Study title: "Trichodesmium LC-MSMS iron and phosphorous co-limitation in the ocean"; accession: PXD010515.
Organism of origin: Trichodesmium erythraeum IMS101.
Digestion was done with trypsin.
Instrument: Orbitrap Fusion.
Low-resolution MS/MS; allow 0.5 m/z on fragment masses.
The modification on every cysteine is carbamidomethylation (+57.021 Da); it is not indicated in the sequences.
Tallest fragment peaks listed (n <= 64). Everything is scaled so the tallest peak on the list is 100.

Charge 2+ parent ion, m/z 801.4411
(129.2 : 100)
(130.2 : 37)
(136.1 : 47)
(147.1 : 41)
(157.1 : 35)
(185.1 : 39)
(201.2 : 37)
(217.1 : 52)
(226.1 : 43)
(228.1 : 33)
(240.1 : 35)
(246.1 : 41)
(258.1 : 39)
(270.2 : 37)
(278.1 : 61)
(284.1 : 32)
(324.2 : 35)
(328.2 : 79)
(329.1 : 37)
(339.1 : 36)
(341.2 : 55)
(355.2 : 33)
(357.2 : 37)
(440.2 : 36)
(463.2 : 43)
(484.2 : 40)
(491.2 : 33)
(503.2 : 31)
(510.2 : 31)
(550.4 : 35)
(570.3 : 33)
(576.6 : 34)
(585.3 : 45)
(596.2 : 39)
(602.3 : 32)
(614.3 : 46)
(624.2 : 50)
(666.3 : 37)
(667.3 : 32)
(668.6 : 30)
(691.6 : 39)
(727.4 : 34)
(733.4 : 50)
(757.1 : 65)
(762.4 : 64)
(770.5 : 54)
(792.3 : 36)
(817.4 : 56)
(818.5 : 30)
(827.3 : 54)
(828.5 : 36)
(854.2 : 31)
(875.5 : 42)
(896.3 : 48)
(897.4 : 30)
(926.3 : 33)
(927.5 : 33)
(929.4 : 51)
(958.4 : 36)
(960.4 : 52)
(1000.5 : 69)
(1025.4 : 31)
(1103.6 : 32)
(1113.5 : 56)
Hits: {"KLEQDILSTAQEVK": "almost certain"}
Modifications: none
Molecular formula: C69H120N18O25
Calculated monoisotopic mass: 1600.8672 Da
Mass error: +0.3 ppm
Intensity explained: 16%
Cleavages seen: 8 of 13
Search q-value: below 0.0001
Order not shown by the fragments: K1-Q4, T9-A10, Q11-E12
Explained peaks:
y(1): 147.1
y(2)-H2O: 228.1
y(2): 246.1
y(4): 503.2
b(5): 614.3
b(6): 727.4
y(7): 762.4
parent-H2O++: 792.3
y(8): 875.5
b(8): 927.5
y(10): 1103.6